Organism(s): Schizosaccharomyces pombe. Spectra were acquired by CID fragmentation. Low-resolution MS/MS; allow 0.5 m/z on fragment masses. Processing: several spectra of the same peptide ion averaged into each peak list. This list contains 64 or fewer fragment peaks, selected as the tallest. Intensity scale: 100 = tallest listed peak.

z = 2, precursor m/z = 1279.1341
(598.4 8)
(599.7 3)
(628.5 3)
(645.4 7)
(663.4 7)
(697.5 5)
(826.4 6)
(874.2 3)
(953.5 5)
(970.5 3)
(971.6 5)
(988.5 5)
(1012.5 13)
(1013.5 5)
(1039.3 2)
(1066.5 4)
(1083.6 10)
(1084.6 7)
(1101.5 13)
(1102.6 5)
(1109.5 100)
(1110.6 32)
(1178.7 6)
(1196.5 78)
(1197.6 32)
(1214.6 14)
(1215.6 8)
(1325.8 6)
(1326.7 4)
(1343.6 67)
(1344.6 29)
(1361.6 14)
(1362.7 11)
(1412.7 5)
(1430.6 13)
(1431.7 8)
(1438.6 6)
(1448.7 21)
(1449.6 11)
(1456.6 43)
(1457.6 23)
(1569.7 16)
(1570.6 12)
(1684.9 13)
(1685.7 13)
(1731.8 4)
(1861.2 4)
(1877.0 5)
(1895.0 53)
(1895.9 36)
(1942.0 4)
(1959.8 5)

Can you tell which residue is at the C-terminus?
That is arginine (R).

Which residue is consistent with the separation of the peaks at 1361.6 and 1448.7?
It works out to 87.1, which fits serine (S) (residue mass 87.0).

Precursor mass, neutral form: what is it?
Neutral mass = 2 × (m/z − 1.00728) = 2556.254 Da.

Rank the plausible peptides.
GSVYQQPIDIIFSPGEEVFFER - 0.99

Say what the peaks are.
y4 at 598.4, y5 at 697.5, y6 at 826.4, y8 at 1012.5, y9 at 1109.5, y10 at 1196.5, y11 at 1343.6, y12 at 1456.6, y13 at 1569.7, y14 at 1684.9, y16 at 1895.0, b9 at 988.5, b10 at 1101.5, b11 at 1214.6, b12 at 1361.6, b13 at 1448.7, b16 at 1731.8, b18 at 1959.8, y12-H2O at 1438.6, y16-H2O at 1877.0, b6-H2O at 645.4, b9-H2O at 970.5, b10-H2O at 1083.6, b13-H2O at 1430.6, b18-H2O at 1942.0, y8 13C at 1013.5, b10 13C at 1102.6, y9 13C at 1110.6, y10 13C at 1197.6, b11 13C at 1215.6, b12 13C at 1362.7, b13 13C at 1449.6, y12 13C at 1457.6, y13 13C at 1570.6, y16 13C at 1895.9

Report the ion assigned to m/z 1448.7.
m/z 1448.7 is b13: the first 13 residues (GSVYQQPIDIIFS), charge 1+.